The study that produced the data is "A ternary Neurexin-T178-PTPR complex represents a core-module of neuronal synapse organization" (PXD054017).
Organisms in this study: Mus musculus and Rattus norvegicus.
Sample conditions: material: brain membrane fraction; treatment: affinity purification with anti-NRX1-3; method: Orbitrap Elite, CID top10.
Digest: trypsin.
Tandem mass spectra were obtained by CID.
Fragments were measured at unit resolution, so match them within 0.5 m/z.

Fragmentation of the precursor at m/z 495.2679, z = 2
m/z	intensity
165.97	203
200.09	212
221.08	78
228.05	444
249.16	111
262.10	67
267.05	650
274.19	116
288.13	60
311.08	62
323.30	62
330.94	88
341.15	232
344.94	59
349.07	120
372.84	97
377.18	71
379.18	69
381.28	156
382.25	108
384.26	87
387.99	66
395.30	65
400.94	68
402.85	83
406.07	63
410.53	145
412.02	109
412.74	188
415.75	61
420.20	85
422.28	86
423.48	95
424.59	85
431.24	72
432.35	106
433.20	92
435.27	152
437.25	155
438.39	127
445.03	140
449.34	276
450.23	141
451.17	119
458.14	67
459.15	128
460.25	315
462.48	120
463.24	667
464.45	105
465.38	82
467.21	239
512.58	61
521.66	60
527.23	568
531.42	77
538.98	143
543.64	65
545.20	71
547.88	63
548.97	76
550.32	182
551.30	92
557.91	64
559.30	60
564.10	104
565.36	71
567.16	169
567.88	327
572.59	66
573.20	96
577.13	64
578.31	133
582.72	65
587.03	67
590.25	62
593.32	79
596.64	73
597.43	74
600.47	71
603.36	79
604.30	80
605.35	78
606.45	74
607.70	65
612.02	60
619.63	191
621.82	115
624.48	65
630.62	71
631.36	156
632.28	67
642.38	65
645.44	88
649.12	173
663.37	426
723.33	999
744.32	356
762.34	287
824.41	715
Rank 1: NIIADPVTF
Assignment confidence: 99%
Mods: none
Formula: C46H72N10O14
Explained intensity: 36%
Fragment ions: 165.97: y1 | 267.05: y2 | 463.24: y4 | 578.31: y5 | 649.12: y6 | 762.34: y7 | 228.05: b2 | 341.15: b3 | 527.23: b5 | 723.33: b7 | 824.41: b8 | 200.09: a2